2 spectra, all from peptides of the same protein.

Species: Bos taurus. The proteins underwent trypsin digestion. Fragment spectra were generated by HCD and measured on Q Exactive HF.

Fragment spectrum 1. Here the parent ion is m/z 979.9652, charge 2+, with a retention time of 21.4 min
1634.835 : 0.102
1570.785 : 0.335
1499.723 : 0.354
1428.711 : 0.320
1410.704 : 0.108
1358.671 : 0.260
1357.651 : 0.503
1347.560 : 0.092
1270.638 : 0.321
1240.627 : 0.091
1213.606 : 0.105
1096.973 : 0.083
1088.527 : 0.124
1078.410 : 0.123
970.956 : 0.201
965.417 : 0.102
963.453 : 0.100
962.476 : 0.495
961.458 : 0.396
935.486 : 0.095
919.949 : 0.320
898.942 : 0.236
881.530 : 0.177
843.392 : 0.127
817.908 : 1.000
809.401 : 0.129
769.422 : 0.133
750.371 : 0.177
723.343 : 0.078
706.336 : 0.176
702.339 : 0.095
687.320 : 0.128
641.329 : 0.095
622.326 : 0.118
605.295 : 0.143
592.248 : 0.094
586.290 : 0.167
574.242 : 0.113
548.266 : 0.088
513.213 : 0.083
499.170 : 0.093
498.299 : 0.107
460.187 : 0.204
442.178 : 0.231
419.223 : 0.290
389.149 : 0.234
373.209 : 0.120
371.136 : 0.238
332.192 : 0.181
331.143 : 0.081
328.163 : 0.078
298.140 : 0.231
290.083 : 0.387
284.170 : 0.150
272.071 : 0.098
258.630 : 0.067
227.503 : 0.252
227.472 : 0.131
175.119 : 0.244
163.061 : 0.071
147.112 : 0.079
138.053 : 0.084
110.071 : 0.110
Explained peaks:
110.07  Imm-H
147.11  y1
272.07  b2-H2O
284.17  y2
290.08  b2
331.14  internal-C[+57.0215]VA
371.14  b3-H2O
389.15  b3
442.18  b4-H2O
460.19  b4
513.21  b5-H2O
641.33  y5
706.34  y13-NH3^2
750.37  y14^2
769.42  y6
970.96  p-H2O^2
1213.61  y10
1270.64  y11
1357.65  y12
1410.70  y13-H2O
1428.71  y13
1499.72  y14
1570.79  y15
Leading candidate: EC[+57.0215]VAAASGSEEVKDLEHK (99%)

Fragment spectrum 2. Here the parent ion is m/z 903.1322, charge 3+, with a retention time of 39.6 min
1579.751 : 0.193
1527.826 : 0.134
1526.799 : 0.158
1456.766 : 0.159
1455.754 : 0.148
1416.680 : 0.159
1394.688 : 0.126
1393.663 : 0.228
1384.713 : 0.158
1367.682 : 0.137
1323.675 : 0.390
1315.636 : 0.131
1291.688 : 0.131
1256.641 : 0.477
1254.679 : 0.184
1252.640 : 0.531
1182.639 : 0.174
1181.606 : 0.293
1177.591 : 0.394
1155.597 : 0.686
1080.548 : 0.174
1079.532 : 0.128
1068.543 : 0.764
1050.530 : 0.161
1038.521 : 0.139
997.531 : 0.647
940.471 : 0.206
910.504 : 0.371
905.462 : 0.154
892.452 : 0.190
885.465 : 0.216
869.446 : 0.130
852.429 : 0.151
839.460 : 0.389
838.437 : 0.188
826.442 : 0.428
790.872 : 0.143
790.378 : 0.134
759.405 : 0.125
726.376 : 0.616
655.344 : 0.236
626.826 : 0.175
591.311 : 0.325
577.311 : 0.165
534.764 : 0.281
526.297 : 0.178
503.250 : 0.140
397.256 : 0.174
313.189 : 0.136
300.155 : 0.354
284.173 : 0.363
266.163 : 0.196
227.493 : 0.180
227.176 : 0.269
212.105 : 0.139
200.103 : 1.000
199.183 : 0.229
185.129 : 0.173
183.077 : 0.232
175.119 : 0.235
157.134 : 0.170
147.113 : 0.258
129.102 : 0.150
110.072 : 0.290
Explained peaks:
110.07  Imm-H
129.10  y1-H2O
147.11  y1
157.13  internal-IA-CO
183.08  b2-NH3
185.13  internal-IA
200.10  b2
266.16  y2-H2O
284.17  y2
313.19  b3
397.26  y3
526.30  y4
534.76  b9^2
591.31  b10^2
626.83  b11^2
655.34  y5
726.38  y6
839.46  y7
910.50  y8
940.47  b8
997.53  y9
1050.53  b9-H2O
1068.54  b9
1155.60  y11
1181.61  b10
1252.64  b11
1256.64  y12
1323.68  b12
1367.68  y13-NH3
1384.71  y13
1455.75  y14
1456.77  y14 isotope
1526.80  y15
Leading candidate: AQIQQFHSQIAAQTSASALAEELHK (99%)

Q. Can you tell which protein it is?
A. Kinectin 1 (KTN1, A0AAA9SFW6).

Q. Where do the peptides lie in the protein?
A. AQIQQFHSQIAAQTSASALAEELHK (583-607), ECVAAASGSEEVKDLEHK (1104-1121).

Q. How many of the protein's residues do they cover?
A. Out of 1357 residues, 43; that is 3%.